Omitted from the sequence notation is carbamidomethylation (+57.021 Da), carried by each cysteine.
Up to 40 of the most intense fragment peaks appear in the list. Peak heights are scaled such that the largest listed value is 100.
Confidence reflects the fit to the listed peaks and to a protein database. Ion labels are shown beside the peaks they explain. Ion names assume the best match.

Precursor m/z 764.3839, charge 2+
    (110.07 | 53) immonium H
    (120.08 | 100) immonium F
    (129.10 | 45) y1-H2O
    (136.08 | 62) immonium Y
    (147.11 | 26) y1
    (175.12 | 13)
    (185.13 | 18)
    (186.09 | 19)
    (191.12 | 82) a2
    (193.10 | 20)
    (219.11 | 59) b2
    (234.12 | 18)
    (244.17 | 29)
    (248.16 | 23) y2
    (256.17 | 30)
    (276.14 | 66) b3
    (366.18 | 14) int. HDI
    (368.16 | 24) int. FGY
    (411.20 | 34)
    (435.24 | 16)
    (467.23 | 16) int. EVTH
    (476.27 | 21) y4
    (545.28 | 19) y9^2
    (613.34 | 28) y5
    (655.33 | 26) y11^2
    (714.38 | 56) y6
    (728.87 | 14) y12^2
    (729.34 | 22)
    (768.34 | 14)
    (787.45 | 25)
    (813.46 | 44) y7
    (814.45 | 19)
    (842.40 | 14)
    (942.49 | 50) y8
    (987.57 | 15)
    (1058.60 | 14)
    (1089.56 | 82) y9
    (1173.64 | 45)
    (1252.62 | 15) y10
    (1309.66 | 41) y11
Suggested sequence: AFGYFEVTHDITK (0.99)
PTMs: none
Elemental formula: C72H102N16O21
Calculated mass: 1526.7405 Da
Matched intensity: 73%
From protein: Catalase (CAT, P04040)
Residues: 81-93

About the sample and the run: The sample was prepared from Homo sapiens. Fragmentation = HCD.